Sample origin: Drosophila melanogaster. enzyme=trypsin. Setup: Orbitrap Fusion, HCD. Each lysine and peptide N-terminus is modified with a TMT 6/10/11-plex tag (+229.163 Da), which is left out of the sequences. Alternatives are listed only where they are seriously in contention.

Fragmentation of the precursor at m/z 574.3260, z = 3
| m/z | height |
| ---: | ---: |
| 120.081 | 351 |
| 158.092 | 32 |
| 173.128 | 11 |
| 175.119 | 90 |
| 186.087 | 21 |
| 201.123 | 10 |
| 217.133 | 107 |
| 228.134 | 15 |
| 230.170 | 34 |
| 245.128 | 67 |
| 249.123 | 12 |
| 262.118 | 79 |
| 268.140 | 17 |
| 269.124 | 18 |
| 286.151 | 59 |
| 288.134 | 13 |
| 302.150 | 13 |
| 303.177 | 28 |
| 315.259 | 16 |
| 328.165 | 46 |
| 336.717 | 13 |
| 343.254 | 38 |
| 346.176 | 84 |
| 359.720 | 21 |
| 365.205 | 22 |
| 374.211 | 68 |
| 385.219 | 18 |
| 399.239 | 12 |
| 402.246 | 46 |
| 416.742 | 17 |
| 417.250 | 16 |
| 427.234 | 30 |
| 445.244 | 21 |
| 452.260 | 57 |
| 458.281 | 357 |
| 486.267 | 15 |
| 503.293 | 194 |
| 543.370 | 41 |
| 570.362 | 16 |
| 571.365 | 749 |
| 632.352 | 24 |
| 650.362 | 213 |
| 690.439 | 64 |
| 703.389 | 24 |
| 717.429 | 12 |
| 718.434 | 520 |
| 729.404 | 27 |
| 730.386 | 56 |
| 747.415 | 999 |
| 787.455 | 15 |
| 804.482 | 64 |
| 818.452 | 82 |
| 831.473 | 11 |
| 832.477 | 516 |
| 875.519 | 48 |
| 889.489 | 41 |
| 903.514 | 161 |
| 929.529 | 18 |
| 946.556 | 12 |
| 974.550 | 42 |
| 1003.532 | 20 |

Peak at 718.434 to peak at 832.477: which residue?
Measured gap 114.043 versus residue mass 114.043: a match to asparagine (N).

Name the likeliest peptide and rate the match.
LDLFNAAPFTVQR
ID confidence: 99%

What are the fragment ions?
120.081 [Imm-F], 158.092 [y1-NH3+], 173.128 [int. TV-CO], 175.119 [y1+], 186.087 [int. NA], 201.123 [int. TV], 217.133 [int. PF-CO], 228.134 [int. VQ], 230.170 [intact tag], 245.128 [int. PF], 249.123 [int. FT], 262.118 [int. FN], 286.151 [y2-NH3+], 303.177 [y2+], 315.259 [a1+], 328.165 [int. PFT-H2O], 343.254 [b1+], 346.176 [int. PFT], 365.205 [y6-H2O++], 374.211 [y6++], 385.219 [y3-NH3+], 402.246 [y3+], 445.244 [y8++], 458.281 [b2+], 486.267 [y4-NH3+], 503.293 [y4+], 543.370 [a3+], 571.365 [b3+], 632.352 [y11++], 650.362 [y5+], 690.439 [a4+], 718.434 [b4+], 729.404 [y6-H2O+], 730.386 [y6-NH3+], 747.415 [y6+], 804.482 [a5+], 818.452 [y7+], 832.477 [b5+], 875.519 [a6+], 889.489 [y8+], 903.514 [b6+], 946.556 [a7+], 974.550 [b7+], 1003.532 [y9+]